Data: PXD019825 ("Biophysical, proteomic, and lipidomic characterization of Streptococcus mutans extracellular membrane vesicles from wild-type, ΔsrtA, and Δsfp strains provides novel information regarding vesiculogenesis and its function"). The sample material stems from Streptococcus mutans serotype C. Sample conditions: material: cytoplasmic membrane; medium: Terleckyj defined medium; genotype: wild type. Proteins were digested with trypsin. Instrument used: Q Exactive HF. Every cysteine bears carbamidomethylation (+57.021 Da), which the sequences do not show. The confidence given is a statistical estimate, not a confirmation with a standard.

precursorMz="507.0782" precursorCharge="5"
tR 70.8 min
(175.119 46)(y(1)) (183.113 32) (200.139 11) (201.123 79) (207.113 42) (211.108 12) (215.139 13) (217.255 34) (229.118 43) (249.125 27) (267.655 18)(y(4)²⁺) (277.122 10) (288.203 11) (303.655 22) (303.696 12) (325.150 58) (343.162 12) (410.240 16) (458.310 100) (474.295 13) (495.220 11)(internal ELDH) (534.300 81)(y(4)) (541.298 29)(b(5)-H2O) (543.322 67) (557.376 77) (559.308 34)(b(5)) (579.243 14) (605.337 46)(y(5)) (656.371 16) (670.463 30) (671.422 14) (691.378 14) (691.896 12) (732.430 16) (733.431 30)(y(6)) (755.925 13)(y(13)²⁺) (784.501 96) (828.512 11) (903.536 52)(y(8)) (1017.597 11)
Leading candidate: TKEVTVESFELDHIAVKAPYVR, probability 0.90
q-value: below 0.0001; Protein match: S-ribosylhomocysteine lyase (luxS, Q8DVK8)
Further peaks fit a co-eluting peptide: EVNLVGIIR/2 at m/z 506.81, with b(2) 229.118, y(2) 288.203, b(3) 343.162, y(4) 458.310, y(5) 557.376, y(6) 670.463, y(7) 784.501